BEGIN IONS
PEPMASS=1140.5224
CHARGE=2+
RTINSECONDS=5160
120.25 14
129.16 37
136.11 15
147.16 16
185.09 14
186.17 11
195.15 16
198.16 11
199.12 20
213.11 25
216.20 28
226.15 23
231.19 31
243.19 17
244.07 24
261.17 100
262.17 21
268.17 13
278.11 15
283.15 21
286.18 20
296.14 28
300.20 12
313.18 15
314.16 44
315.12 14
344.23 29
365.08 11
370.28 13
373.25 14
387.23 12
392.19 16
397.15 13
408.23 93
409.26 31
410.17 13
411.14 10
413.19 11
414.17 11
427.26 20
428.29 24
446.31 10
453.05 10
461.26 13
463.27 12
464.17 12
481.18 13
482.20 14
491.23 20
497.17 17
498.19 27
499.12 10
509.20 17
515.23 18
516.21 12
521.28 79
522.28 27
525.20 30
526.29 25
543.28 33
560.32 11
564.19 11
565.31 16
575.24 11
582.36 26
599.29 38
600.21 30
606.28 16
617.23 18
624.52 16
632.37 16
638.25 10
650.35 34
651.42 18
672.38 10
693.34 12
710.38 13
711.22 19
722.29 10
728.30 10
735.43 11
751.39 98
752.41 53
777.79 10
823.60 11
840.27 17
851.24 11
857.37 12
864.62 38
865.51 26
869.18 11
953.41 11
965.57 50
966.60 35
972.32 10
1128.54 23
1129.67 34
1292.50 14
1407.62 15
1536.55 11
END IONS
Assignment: ETTNNGQEDYYTITELFNK
Reliability: confident, 99%
Competing matches: none found
Molecular formula: C99H146N24O38
Error: +3.2 ppm
Share of listed intensity explained: 48%
Observed mass: 2279.030 Da
Fragment matches:
129.16 → y1-H2O
136.11 → imm(Y)
147.16 → y1
213.11 → b2-H2O
231.19 → b2
243.19 → y2-H2O
261.17 → y2
314.16 → b3-H2O
408.23 → y3
409.26 → y3 isotope
446.31 → b4
521.28 → y4
522.28 → y4 isotope
543.28 → b5-NH3
560.32 → b5
599.29 → b6-H2O
617.23 → b6
632.37 → y5-H2O
650.35 → y5
651.42 → y5 isotope
728.30 → b7-NH3
751.39 → y6
752.41 → y6 isotope
857.37 → b8-NH3
864.62 → y7
865.51 → y7 isotope
965.57 → y8
966.60 → y8 isotope
972.32 → b9-NH3
1128.54 → y9

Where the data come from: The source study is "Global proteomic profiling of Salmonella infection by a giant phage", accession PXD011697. Sample origin: Salmonella phage SPN3US. Conditions of this sample: material: cells; medium: M9CA medium with glucose. Digest: trypsin. Mass spectrometer: Orbitrap Fusion Lumos. Fragment m/z values are accurate only to about 0.5.